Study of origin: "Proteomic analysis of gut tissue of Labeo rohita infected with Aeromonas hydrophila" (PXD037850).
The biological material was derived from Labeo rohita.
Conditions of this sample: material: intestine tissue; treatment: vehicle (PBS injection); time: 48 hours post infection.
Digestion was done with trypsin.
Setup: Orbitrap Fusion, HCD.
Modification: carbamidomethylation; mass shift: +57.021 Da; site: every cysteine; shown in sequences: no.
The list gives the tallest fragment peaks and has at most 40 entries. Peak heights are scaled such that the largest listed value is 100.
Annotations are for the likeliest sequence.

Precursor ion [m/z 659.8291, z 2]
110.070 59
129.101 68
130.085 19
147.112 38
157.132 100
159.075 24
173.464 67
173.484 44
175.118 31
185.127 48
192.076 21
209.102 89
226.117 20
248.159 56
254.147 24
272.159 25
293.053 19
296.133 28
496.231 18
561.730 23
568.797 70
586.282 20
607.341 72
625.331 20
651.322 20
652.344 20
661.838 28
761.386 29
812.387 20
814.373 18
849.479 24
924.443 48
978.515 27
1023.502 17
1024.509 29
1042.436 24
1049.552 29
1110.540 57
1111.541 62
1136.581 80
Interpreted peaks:
175.118,y1 +R
761.386,y9
924.443,y10 +Y
1023.502,y11 +V
1110.540,y12 +S
209.102,b2 +AH
296.133,b3 +S
651.322,precursor-17^2
110.070,imm(H)
1111.541,y12+i
Putative IDs:
  AHSVYGGGLGGSTR	highly likely
Precursor error: +0.8 ppm | Intensity explained: 29% | Cleavages seen: 5 of 13 | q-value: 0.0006 | Neutral mass: 1317.644 Da